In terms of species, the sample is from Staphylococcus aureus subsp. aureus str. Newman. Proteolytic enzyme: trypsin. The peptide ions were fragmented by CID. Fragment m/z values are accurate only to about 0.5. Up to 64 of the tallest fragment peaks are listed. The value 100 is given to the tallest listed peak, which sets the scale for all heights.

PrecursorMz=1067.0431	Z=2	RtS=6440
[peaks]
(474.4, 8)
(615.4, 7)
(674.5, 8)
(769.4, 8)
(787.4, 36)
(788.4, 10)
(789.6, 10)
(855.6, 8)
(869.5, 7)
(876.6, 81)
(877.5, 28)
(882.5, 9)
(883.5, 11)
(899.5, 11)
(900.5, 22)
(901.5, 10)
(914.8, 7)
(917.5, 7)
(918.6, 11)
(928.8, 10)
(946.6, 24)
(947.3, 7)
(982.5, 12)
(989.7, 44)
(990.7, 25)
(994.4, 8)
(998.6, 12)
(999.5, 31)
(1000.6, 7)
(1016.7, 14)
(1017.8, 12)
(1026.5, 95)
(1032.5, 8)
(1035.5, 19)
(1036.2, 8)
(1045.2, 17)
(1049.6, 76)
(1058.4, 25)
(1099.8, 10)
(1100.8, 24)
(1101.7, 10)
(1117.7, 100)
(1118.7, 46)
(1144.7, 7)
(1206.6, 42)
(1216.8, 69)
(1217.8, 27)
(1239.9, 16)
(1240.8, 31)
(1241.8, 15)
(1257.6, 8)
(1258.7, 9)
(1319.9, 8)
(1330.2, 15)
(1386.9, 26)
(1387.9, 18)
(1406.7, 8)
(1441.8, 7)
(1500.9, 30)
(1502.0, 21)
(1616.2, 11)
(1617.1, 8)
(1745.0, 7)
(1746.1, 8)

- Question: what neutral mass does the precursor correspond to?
  Using (m/z − 1.00728) × 2, the mass is 2132.072 Da.

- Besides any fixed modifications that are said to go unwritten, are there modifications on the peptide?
  Yes, the peptide is modified: oxidation on M3.

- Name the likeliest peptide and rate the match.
  QIM(+15.99)EDNGLVQISDEATLLK
Reliability: 0.99

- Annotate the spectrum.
  y10 1117.7 | y8 876.6 | y11 1216.8 | y10 M+1 1118.7 | y9 989.7 | b7-NH3 787.4 | b11-NH3 1240.8 | b9-NH3 999.5 | y14 1500.9 | y8 M+1 877.5 | y11 M+1 1217.8 | y13 1386.9 | precursor-H2O++ 1058.4 | y9 M+1 990.7 | y10-NH3 1100.8 | y17++ 946.6 | b8-NH3 900.5 | y14 M+1 1502.0 | y13 M+1 1387.9 | b11-NH3 M+1 1241.8 | b9 1016.7 | b9-H2O 998.6 | b8-H2O 899.5 | b8-NH3 M+1 901.5 | y10-H2O 1099.8 | b7-NH3 M+1 788.4 | y7 789.6 | y10-NH3 M+1 1101.7 | y6 674.5 | y4 474.4 | b11 1257.6 | y16 M+1 1746.1 | b10 1144.7 | b9-NH3 M+1 1000.6 | b8 917.5 | b13-H2O 1441.8 | y16 1745.0 | b5-H2O 615.4

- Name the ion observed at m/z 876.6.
  For m/z 876.6, the assignment is y8: the last 8 residues (SDEATLLK), charge 1+.

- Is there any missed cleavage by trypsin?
  No, none.

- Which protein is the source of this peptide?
  Aspartyl/glutamyl-tRNA(Asn/Gln) amidotransferase subunit B (gatB, A6QIC7), residues 402 to 420.

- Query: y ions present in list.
  y4, y6, y7, y8, y9, y10, y11, y13, y14, y16 and y17.